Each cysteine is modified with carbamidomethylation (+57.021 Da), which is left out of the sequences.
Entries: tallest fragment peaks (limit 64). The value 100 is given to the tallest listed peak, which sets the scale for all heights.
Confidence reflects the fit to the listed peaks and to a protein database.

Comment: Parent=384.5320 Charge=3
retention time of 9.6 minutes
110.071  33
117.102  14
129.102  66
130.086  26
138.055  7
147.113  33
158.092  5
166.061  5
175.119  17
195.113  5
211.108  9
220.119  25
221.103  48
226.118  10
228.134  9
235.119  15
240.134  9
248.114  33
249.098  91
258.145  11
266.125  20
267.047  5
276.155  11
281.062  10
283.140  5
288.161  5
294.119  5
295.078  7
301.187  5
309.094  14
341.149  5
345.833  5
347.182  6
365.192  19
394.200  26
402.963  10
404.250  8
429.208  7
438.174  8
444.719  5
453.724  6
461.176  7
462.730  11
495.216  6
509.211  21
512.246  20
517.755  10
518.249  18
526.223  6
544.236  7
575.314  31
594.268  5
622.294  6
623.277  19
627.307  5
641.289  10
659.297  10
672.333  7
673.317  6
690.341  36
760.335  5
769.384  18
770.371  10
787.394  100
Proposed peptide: VQHPN[+0.9840]GNKEK, confident, 99%
Modifications: deamidation on N5; Molecular formula: C48H78N16O17; Bonds covered: 7 of 9; Protein's organism: Homo sapiens; Order taken from the database: V1-Q2, G6-N7
Assignments: immonium H (110.07), y1-H2O (129.10), y1-NH3 (130.09), y1 (147.11), b2-NH3 (211.11), b2 (228.13), internal HP (235.12), y2-H2O (258.15), internal QH (266.13), y2 (276.16), y5++ (288.16), b3-H2O (347.18), b3 (365.19), y7++ (394.20), y3 (404.25), internal GNKE (429.21), y8-H2O++ (453.72), y8++ (462.73), internal PN[+0.9840]GNK (512.25), y9-H2O++ (517.76), y9-NH3++ (518.25), y5 (575.31), internal PN[+0.9840]GNKE (641.29), y6-H2O (672.33), y6-NH3 (673.32), y6 (690.34), y7-H2O (769.38), y7-NH3 (770.37), y7 (787.39)

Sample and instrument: Organism: Homo sapiens. Experimental condition: clinical group: histologically normal; time: adult; material: rectum; extract: SDS-PAGE gel protein fractionation; method: gel fractionation, LTQ Orbitrap Elite; fraction: 13. Proteins were proteolysed with trypsin. Fragmentation by HCD.